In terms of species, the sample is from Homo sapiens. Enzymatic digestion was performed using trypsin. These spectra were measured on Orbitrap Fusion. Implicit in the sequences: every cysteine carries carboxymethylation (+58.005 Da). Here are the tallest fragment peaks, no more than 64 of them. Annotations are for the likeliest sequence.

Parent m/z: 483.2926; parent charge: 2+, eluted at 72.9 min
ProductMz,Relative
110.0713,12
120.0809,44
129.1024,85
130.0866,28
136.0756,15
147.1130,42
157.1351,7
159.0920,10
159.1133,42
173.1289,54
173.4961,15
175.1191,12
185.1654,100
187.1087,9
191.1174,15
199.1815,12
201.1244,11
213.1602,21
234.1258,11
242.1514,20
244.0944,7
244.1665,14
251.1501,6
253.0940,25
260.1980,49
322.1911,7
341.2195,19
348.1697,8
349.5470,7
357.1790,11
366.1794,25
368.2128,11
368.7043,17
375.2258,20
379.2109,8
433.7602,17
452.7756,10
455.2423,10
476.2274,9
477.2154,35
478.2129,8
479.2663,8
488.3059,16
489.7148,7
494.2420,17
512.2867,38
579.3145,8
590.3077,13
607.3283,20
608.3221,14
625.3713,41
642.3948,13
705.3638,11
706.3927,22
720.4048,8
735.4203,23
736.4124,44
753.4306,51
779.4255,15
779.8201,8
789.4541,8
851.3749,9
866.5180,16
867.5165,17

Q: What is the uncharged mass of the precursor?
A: With 1.00728 as the proton mass, (m/z − 1.00728) × 2 = 964.571 Da.

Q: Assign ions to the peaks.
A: 147.1130 [y1 +K]; 260.1980 [y2 +L]; 375.2258 [y3 +D]; 512.2867 [y4 +H]; 625.3713 [y5 +L]; 753.4306 [y6 +Q]; 866.5180 [y7 +L]; 433.7602 [y7^2]; 213.1602 [b2 +VL]; 341.2195 [b3 +Q]; 706.3927 [b6 +LHD]; 129.1024 [y1-18]; 130.0866 [y1-17]; 735.4203 [y6-18]; 736.4124 [y6-17]; 368.2128 [y6-18^2]; 368.7043 [y6-17^2]; 185.1654 [a2]; 242.1514 [int(LQ)]; 251.1501 [int(LH)]; 253.0940 [int(HD)]; 366.1794 [int(LHD)]; 379.2109 [int(QLH)]; 479.2663 [int(LHDL)]; 494.2420 [int(QLHD)]; 110.0713 [immonium H]; 867.5165 [y7 M+1]

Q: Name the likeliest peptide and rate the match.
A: VLQLHDLK
ID confidence: very strong

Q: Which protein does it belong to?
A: Cell surface glycoprotein MUC18 (MCAM, P43121), residues 391 to 398.